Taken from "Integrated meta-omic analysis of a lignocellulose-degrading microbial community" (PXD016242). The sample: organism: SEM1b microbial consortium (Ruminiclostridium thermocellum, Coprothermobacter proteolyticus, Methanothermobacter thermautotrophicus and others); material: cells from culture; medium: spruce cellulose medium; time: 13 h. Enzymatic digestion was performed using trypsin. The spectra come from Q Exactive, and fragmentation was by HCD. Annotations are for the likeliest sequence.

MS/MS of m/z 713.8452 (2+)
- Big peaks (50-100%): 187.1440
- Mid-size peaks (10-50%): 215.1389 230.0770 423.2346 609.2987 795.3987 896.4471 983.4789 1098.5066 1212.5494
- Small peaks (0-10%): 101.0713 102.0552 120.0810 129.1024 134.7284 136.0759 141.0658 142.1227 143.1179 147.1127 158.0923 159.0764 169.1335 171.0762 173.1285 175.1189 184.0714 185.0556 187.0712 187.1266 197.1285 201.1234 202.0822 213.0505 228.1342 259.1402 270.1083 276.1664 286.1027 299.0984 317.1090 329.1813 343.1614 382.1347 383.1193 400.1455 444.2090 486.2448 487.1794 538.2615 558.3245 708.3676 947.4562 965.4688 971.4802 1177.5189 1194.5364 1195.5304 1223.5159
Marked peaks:
175.1189: y1 +R
276.1664: y2 +T
423.2346: y3 +F
538.2615: y4 +D
609.2987: y5 +A
708.3676: y6 +V
795.3987: y7 +S
896.4471: y8 +T
983.4789: y9 +S
1098.5066: y10 +D
1212.5494: y11 +N
215.1389: b2 +TI
329.1813: b3 +N
444.2090: b4 +D
158.0923: y1-NH3
259.1402: y2-NH3
965.4688: y9-H2O
1194.5364: y11-H2O
1195.5304: y11-NH3
197.1285: b2-H2O
187.1440: a2
159.0764: internal-AD-CO
187.0712: internal-AD
202.0822: internal-ND-CO
228.1342: internal-IN
230.0770: internal-ND
299.0984: internal-NDS-H2O
317.1090: internal-NDS
343.1614: internal-IND
120.0810: Imm-F
Best candidate: TINDSTSVADFTR
Certainty: 0.99
Close rivals: n/a
Modified residues: none
Theoretical neutral mass: 1425.6736 Da
Error: +1.6 ppm
Matched intensity: 85%
Bonds covered: 11 of 12
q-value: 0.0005
Protein: Zinc-ribbon domain-containing protein (Cthe_1296, A3DEZ9)
Protein positions: 64-76
Species: Acetivibrio thermocellus
Observed mass: 1425.676 Da
Order not fixed by the main ion series: T1-I2